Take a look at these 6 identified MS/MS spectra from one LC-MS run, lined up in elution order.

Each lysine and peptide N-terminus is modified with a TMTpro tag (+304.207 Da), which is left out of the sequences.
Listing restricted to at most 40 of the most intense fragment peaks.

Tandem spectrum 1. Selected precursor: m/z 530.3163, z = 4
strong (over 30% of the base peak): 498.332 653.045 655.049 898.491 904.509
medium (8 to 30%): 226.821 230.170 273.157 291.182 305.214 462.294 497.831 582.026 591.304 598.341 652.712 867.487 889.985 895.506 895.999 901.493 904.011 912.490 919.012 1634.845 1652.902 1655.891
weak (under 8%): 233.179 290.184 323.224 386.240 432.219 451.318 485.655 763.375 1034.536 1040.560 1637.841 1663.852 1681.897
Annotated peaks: 432.219: y4+; 763.375: y7+; 598.341: y8++; 462.294: b3++; 485.655: b5+++; 582.026: b8+++; 305.214: whole tag
Leading candidate: AKDKVTMGAER
Est. probability: 90%
Lower-ranked matches: none in contention
Stretches of unproven order: A1-D3, T6-M7, A9-R11

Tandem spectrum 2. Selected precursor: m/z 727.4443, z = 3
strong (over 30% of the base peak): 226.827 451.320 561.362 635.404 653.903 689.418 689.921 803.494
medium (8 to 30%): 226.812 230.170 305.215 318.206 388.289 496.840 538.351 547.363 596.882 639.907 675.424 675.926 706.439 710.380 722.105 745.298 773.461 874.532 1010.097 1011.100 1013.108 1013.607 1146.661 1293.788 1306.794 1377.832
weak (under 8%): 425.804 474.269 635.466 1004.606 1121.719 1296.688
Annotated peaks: 451.320: y1+; 538.351: y2+; 635.404: y3+; 318.206: y3++; 706.439: y4+; 803.494: y5+; 874.532: y6+; 425.804: b2++; 496.840: b4++; 1121.719: b5+; 561.362: b5++; 596.882: b6++; 1306.794: b7+; 653.903: b7++; 1377.832: b8+; 689.418: b8++; 773.461: b10++; 305.215: whole tag; 689.921: b8++ 13C
Leading candidate: LKAAEANAPAPSK
Est. probability: 99%
Lower-ranked matches: none in contention
Stretches of unproven order: L1-K2

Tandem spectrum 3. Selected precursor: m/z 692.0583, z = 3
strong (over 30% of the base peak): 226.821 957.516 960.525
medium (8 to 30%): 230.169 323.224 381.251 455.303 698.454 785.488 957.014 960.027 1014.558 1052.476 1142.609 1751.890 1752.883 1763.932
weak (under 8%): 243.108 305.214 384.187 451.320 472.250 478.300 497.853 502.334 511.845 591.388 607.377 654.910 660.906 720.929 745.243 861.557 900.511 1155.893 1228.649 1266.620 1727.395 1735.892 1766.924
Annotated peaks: 472.250: y4+; 1052.476: y10+; 1266.620: y12+; 455.303: b3++; 511.845: b4++; 654.910: b8++; 384.187: y3-NH3+; 305.214: whole tag
Leading candidate: KATIAGTGMYAPER
Est. probability: 90%
Lower-ranked matches: none in contention
Stretches of unproven order: K1-A2, A5-G8, M9-Y10, A11-R14

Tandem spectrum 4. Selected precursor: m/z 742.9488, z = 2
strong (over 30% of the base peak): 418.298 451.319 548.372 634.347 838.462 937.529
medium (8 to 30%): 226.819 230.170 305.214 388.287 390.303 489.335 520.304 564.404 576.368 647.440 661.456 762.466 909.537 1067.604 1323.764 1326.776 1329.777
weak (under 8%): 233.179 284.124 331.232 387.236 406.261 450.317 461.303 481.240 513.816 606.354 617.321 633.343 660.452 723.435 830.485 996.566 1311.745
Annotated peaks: 451.319: y1+; 548.372: y2+; 647.440: y3+; 762.466: y4+; 909.537: y5+; 996.566: y6+; 1067.604: y7+; 418.298: b1+; 489.335: b2+; 576.368: b3+; 723.435: b4+; 838.462: b5+; 937.529: b6+; 390.303: a1+; 305.214: whole tag
Leading candidate: IASFDVPK
Est. probability: 99%
Lower-ranked matches: none in contention
Stretches of unproven order: none

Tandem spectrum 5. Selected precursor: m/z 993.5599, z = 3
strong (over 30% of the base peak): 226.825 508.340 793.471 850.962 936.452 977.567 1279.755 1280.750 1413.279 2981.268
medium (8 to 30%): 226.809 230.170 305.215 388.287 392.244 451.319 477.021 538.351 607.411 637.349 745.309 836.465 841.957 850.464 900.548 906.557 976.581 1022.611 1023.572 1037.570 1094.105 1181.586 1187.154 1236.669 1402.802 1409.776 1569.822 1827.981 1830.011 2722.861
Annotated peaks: 451.319: y1+; 508.340: y2+; 607.411: y3+; 793.471: y5+; 906.557: y6+; 1279.755: y9+; 392.244: b1+; 637.349: b4+; 936.452: b7+; 850.464: b11++; 841.957: b11-NH3++; 305.215: whole tag; 850.962: b11++ 13C; 1280.750: y9+ 13C
Leading candidate: STSGPSDLMSKPYILGEVGK
Est. probability: 90%
Lower-ranked matches: none in contention
Stretches of unproven order: T2-G4, P5-D7, L8-K11, P12-I14, G16-E17

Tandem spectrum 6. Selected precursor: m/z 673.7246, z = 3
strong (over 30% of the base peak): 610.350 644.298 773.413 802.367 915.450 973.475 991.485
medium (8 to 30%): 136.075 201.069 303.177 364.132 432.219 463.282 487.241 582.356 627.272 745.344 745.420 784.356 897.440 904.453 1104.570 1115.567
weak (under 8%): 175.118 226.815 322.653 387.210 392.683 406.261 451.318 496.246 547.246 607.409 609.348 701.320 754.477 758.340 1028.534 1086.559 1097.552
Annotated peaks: 451.318: y1+; 607.409: y3+; 754.477: y4+; 406.261: b1+
Leading candidate: TISTSEAASLFGVK
Est. probability: 90%
Lower-ranked matches: none in contention
Stretches of unproven order: I2-L10, G12-V13
Likely interfering peptide: TGFYMSLIGTPDEQR (3+, m/z 673.68): 175.118: y1+; 303.177: y2+; 432.219: y3+; 463.282: b2+; 547.246: y4+; 610.350: b3+; 644.298: y5+; 745.344: y6+; 773.413: b4+; 802.367: y7+; 904.453: b5+; 915.450: y8+; 991.485: b6+; 1028.534: y9+; 1104.570: b7+; 1115.567: y10+

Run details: The analysed material came from Bdellovibrio bacteriovorus HD100. Sample details: strain: HD100 and K-12 MG1655; material: cell pellet; genotype: wild type; medium: Ca/HEPES buffer. Digest: trypsin. Which instrument? Orbitrap Fusion Lumos.